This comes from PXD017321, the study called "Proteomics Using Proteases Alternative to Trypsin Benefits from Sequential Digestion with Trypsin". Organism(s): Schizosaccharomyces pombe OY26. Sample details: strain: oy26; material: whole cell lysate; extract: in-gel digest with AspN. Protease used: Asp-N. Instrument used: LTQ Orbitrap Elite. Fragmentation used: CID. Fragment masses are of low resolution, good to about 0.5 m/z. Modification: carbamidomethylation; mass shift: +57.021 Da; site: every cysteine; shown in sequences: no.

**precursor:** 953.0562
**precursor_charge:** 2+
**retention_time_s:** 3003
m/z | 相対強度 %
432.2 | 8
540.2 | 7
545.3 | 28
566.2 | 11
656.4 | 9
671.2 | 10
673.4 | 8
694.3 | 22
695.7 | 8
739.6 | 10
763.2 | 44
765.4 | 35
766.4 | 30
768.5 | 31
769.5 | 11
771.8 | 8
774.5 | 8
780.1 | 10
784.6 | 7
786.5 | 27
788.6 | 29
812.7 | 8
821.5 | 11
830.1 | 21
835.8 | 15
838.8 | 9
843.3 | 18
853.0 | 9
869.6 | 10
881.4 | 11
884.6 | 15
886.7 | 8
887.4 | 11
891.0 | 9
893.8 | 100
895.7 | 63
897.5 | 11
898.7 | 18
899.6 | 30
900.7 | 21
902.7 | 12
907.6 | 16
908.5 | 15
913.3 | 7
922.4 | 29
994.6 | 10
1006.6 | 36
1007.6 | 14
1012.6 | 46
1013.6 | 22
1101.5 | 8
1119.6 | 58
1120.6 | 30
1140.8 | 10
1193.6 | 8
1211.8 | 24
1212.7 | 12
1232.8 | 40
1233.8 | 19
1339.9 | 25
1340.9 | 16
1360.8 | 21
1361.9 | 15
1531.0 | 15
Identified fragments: {"566.2": "y5+", "694.3": "y6+ +K", "765.4": "y7+ +A", "1006.6": "y9+ +IK", "1119.6": "y10+ +L", "1232.8": "y11+ +I", "1360.8": "y12+ +K", "1531.0": "y14+ +GL", "830.1": "y15++ +K", "895.7": "y16++ +M", "432.2": "b4+", "545.3": "b5+ +L", "673.4": "b6+ +K", "786.5": "b7+ +I", "899.6": "b8+ +L", "1012.6": "b9+ +I", "1140.8": "b10+ +K", "1211.8": "b11+ +A", "1339.9": "b12+ +K", "763.2": "b14++ +GK", "893.8": "b16++ +CT", "1101.5": "y10-H2O+", "886.7": "y16-H2O++", "656.4": "b6-NH3+", "768.5": "b7-H2O+", "994.6": "b9-H2O+", "900.7": "b8+ iso1", "1007.6": "y9+ iso1", "1013.6": "b9+ iso1", "1120.6": "y10+ iso1", "1212.7": "b11+ iso1", "1233.8": "y11+ iso1", "1340.9": "b12+ iso1", "1361.9": "y12+ iso1"}
Candidate: DMKGLKILIKAKGKCTT
Probability correct: 99%
Mods: only the fixed ones
Formula: C83H153N23O23S2
Backbone bonds with an ion: 14 of 16
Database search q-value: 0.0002
Source protein: Aconitate hydratase, mitochondrial (SPAC24C9.06c, O13966)
Residues: 584-600
Protein's organism: Schizosaccharomyces pombe
Neutral mass: 1904.098 Da
Residues the ladder does not order: G13-K14, C15-T16